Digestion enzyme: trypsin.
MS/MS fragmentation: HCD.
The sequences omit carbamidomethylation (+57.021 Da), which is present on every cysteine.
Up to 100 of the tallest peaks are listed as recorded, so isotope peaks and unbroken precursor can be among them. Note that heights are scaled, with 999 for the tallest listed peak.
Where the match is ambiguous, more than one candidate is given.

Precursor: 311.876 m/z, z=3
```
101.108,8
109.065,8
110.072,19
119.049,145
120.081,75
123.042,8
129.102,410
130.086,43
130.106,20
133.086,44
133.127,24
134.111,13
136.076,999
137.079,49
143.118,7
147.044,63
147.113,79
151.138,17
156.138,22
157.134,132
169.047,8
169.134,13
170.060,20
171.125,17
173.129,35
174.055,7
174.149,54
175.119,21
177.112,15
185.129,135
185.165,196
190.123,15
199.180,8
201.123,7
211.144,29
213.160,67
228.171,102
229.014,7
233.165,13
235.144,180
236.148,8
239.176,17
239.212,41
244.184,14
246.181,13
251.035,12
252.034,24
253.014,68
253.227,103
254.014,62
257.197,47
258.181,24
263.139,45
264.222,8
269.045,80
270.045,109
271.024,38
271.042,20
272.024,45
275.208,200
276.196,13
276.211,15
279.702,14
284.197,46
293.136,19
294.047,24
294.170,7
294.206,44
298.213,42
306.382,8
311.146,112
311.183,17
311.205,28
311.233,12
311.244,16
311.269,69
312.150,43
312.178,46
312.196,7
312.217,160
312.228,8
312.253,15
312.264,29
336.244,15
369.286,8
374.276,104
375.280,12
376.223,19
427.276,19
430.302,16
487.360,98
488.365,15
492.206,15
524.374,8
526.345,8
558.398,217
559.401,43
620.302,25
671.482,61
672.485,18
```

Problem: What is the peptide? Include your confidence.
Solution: YVLALVKK [confident]

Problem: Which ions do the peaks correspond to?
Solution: y1 (147.113); y2 (275.208); y3 (374.276); y4 (487.360); y4++ (244.184); y5 (558.398); y5++ (279.702); y6 (671.482); y6++ (336.244); b2 (263.139); b3 (376.223); y1-H2O (129.102); y1-NH3 (130.086); y2-H2O (257.197); y2-NH3 (258.181); a2 (235.144); LA-CO internal (157.134); LA internal (185.129); VL-CO internal (185.165); VL internal (213.160); VK internal (228.171); VLA internal (284.197); LAL internal (298.213); imm. K (101.108); imm. Y (136.076); y1-H2O M+1 (130.106); imm. Y M+1 (137.079); a2 M+1 (236.148); y2 M+1 (276.211); y3 M+1 (375.280); y4 M+1 (488.365); y5 M+1 (559.401); y6 M+1 (672.485)

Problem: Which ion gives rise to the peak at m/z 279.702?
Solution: That's y5++ at m/z 279.702, in other words the last 5 residues (ALVKK), charge 2+.